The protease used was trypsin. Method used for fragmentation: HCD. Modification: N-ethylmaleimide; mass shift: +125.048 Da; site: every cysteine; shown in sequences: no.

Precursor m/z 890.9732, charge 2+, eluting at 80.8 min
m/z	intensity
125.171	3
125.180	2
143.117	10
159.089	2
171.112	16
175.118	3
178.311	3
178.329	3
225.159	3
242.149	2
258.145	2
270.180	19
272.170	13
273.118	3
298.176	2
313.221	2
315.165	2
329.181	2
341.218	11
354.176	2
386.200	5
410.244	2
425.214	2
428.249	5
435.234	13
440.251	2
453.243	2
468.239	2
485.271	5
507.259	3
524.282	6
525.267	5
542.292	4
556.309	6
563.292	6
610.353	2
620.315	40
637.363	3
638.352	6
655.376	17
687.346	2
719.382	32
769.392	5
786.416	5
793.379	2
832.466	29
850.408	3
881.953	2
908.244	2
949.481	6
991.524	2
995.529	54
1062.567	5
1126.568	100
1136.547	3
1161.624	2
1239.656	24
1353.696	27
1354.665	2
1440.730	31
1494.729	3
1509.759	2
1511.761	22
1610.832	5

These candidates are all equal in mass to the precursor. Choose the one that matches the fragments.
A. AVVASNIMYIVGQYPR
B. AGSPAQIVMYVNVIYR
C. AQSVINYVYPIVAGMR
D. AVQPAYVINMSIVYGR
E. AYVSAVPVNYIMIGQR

Candidate A: AVVASNIMYIVGQYPR.

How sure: confident, 99%
Fragment assignments: y9 (1126.568), y8 (995.529), y5 (620.315), y6 (719.382), y12 (1440.730), y7 (832.466), y11 (1353.696), y10 (1239.656), y13 (1511.761), b3 (270.180), b7 (655.376), b2 (171.112), y3 (435.234), y2 (272.170), b4 (341.218), a2 (143.117), b9 (949.481), b7-17 (638.352), b6-18 (524.282), y4 (563.292), internal ASNI (386.200), y14 (1610.832), b5 (428.249), b8 (786.416), b10 (1062.567), b8-17 (769.392), b6-17 (525.267), b6 (542.292), internal MYIV (507.259), y1 (175.118), y13-17 (1494.729), b7-18 (637.363), internal ASN (273.118), internal VAS (258.145), b11 (1161.624), a4 (313.221), internal SNI (315.165)